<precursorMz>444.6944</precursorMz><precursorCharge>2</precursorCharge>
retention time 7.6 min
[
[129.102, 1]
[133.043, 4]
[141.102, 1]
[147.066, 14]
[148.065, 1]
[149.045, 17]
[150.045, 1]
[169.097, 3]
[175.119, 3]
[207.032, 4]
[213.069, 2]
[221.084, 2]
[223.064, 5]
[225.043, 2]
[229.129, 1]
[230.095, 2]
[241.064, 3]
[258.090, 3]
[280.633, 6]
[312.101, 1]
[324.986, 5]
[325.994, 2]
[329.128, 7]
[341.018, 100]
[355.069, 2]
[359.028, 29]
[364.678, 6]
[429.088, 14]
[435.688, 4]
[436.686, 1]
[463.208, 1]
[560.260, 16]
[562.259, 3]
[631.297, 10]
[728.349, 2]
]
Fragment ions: 560.26 (y4) | 631.30 (y5) | 329.13 (b3) | 280.63 (y4^2) | 364.68 (y6^2) | 435.69 (precursor-18^2) | 133.04 (a1) | 175.12 (y1) | 258.09 (b2) | 728.35 (y6) | 230.10 (a2) | 463.21 (y3)
Proposed peptide: C[+57.0215]PAPC[+57.0215]QR 0.99
PTMs: carbamidomethylation on C1 and carbamidomethylation on C5
Mass error: +0.1 ppm
Bonds covered: 5 of 6
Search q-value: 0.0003
Observed mass: 887.374 Da
Order taken from the database: C5-Q6

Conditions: The sample: material: biological traces on historical clothing; extract: SDS-PAGE single band, trypsin digest. Digestion: trypsin. The instrument used was Orbitrap Astral.